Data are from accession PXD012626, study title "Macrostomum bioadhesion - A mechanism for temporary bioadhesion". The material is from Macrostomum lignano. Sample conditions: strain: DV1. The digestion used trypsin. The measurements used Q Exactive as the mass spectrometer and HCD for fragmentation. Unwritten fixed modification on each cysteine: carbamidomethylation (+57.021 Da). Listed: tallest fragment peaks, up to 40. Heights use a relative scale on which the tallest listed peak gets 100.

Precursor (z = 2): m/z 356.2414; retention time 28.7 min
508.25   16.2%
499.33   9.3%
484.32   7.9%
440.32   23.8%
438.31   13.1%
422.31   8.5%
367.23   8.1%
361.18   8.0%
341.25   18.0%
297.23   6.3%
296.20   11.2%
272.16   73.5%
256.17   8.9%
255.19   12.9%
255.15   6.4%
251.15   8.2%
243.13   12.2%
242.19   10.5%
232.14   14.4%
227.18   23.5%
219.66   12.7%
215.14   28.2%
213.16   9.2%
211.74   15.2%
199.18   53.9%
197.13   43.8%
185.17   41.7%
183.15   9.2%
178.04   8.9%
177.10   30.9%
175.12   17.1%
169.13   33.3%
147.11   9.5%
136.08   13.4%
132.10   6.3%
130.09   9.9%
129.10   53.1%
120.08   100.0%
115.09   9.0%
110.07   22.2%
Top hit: VIKVPVG 0.70; else other 0.30
Precursor neutral mass: 710.468 Da
Peak assignments:
508.25   16.2% <?>
499.33   9.3% <y5>
484.32   7.9% <?>
440.32   23.8% <b4>
438.31   13.1% <internal IKVP>
422.31   8.5% <b4-H2O>
367.23   8.1% <?>
361.18   8.0% <?>
341.25   18.0% <b3>
297.23   6.3% <?>
296.20   11.2% <internal VPV>
272.16   73.5% <y3>
256.17   8.9% <?>
255.19   12.9% <?>
255.15   6.4% <?>
251.15   8.2% <?>
243.13   12.2% <?>
242.19   10.5% <?>
232.14   14.4% <?>
227.18   23.5% <?>
219.66   12.7% <?>
215.14   28.2% <?>
213.16   9.2% <b2>
211.74   15.2% <?>
199.18   53.9% <?>
197.13   43.8% <?>
185.17   41.7% <a2>
183.15   9.2% <?>
178.04   8.9% <?>
177.10   30.9% <?>
175.12   17.1% <?>
169.13   33.3% <?>
147.11   9.5% <?>
136.08   13.4% <?>
132.10   6.3% <?>
130.09   9.9% <?>
129.10   53.1% <?>
120.08   100.0% <?>
115.09   9.0% <?>
110.07   22.2% <?>